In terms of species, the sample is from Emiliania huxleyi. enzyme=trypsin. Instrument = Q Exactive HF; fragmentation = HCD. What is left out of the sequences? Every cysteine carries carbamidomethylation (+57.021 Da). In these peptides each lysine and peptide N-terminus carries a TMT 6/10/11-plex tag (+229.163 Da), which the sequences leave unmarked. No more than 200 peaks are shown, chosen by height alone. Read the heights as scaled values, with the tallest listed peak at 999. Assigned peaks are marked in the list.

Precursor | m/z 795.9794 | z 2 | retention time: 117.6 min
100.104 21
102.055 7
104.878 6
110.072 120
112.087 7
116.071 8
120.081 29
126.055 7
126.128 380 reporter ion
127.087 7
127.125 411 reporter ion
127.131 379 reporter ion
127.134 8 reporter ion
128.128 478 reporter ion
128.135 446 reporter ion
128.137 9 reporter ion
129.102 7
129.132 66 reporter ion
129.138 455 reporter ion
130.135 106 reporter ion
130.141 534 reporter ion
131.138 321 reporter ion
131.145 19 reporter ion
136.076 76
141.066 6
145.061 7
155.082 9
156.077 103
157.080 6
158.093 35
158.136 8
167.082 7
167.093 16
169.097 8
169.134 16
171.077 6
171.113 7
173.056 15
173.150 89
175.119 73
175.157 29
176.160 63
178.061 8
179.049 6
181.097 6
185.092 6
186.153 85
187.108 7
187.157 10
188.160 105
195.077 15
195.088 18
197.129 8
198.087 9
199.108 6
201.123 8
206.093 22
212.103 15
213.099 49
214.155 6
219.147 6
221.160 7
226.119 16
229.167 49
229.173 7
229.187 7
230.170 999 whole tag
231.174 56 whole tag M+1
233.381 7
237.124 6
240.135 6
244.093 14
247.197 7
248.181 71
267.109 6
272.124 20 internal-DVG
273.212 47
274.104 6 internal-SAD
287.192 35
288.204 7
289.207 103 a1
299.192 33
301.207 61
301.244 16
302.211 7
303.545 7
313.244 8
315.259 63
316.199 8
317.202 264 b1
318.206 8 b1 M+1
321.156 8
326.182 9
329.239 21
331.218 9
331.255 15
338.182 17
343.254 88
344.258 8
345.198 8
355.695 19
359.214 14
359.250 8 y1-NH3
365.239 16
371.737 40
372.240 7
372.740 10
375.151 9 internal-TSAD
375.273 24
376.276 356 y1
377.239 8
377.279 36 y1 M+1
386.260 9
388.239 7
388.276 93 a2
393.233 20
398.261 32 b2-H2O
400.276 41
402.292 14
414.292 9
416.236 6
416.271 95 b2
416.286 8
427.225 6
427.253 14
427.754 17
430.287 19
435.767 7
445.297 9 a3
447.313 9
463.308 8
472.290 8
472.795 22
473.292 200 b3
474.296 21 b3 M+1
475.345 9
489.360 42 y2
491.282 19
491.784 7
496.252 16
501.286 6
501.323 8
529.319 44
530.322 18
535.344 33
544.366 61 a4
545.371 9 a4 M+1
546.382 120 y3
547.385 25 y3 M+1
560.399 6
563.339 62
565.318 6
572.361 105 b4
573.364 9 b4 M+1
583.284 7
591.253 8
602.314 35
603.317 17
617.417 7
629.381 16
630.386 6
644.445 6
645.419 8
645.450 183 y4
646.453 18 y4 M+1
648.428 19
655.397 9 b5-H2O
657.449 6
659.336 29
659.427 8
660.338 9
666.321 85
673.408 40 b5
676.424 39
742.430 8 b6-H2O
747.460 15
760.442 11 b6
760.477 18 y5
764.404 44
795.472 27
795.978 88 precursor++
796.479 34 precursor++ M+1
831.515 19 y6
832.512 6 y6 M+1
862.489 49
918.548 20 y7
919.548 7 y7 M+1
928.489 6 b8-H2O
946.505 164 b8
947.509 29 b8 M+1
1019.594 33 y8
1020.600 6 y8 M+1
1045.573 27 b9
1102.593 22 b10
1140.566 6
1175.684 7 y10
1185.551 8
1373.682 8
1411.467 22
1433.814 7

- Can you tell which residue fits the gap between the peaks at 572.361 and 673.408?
  The interval measures 101.047 and matches threonine (T), residue mass 101.048.

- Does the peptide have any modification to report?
  No, none.

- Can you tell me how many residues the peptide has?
  Residues: 12.

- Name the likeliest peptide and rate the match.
  SVGVTSADVGIK
How sure: confident, 99%

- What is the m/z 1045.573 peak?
  Peak at m/z 1045.573, assigned b9: the first 9 residues (SVGVTSADV), charge 1+.

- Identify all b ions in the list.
  b1, b2, b3, b4, b5, b6, b8, b9 and b10.